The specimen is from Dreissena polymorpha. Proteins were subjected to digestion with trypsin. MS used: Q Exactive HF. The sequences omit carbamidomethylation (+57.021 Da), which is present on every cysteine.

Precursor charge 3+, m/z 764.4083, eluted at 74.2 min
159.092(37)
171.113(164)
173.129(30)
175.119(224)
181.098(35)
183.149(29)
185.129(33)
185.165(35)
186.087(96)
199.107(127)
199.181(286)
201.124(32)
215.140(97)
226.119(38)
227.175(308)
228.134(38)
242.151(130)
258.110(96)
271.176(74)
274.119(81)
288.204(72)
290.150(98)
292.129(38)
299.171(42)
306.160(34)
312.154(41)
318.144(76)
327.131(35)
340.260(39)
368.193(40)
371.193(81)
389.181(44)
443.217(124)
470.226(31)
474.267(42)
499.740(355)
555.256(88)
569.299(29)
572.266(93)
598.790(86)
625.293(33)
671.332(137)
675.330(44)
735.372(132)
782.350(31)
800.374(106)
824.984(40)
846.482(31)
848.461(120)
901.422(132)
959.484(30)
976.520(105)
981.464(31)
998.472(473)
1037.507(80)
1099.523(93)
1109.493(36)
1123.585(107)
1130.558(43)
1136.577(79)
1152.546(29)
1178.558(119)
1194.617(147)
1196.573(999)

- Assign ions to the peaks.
  171.113 (int(IG)), 173.129 (int(SI-CO)), 175.119 (y1), 181.098 (int(PT-H2O)), 185.129 (int(AI)), 186.087 (int(GGA)), 199.107 (int(PT)), 199.181 (a2), 201.124 (int(SI)), 227.175 (b2), 228.134 (int(IGG)), 242.151 (int(LQ)), 258.110 (int(QE)), 299.171 (int(IGGA)), 306.160 (y2), 340.260 (b3), 371.193 (int(LQE)), 443.217 (y3), 499.740 (y8²⁺), 572.266 (y4), 598.790 (y10²⁺), 671.332 (y5), 800.374 (y6), 901.422 (y7), 998.472 (y8), 1099.523 (y9), 1178.558 (y10-H2O), 1196.573 (y10)

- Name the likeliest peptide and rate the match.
  LLLQESIGGAIPTPTEVEHMR (almost certain, 99%)

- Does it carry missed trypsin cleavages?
  None present.